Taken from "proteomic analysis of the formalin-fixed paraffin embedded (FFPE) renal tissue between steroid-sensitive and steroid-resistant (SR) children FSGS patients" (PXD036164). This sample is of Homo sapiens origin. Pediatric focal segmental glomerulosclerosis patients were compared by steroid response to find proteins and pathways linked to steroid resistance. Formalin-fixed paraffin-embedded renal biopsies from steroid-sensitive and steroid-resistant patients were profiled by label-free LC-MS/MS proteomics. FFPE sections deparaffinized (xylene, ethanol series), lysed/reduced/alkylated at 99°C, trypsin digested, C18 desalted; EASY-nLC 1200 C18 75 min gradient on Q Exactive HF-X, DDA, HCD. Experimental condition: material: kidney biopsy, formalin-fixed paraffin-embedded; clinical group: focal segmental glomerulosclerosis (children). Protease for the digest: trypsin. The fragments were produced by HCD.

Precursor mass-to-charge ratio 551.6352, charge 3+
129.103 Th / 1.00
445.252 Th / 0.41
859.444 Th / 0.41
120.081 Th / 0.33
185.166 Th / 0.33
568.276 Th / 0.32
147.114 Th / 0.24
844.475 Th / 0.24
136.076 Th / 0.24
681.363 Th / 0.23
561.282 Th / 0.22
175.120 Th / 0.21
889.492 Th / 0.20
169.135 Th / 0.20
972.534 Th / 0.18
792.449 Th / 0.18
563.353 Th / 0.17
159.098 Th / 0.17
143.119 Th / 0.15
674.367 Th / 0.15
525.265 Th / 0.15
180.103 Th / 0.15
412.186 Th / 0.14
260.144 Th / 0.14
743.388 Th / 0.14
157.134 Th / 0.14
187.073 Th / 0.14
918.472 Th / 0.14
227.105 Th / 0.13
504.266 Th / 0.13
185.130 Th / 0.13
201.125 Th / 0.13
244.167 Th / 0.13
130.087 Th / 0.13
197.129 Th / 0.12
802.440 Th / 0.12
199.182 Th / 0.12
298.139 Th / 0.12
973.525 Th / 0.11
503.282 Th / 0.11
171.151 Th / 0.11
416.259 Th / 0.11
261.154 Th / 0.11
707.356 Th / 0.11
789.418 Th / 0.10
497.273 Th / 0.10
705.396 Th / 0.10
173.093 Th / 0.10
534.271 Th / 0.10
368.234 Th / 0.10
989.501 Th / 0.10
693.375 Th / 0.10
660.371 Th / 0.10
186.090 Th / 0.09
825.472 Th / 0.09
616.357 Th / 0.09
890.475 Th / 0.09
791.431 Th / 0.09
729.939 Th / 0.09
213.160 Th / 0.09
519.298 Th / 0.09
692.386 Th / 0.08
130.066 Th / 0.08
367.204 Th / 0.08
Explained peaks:
| m/z | ion |
|---|---|
| 147.114 | y1 +K |
| 367.204 | y3 +GY |
| 504.266 | y4 +H |
| 561.282 | y5 +G |
| 674.367 | y6 +I |
| 859.444 | y8 +GQ |
| 972.534 | y9 +L |
| 568.276 | b5 |
| 681.363 | b6 +I |
| 130.087 | y1-NH3 |
| 129.103 | a1 |
| 412.186 | internal PEAN |
| 136.076 | imm. Y |
Proposed sequence: [Carbamidomethyl]-VPEANILGQIGHGYK, about even, 55% / VPE[Carbamidomethyl]ANILGQIGHGYK, less likely, 10%
Measured neutral mass: 1651.884 Da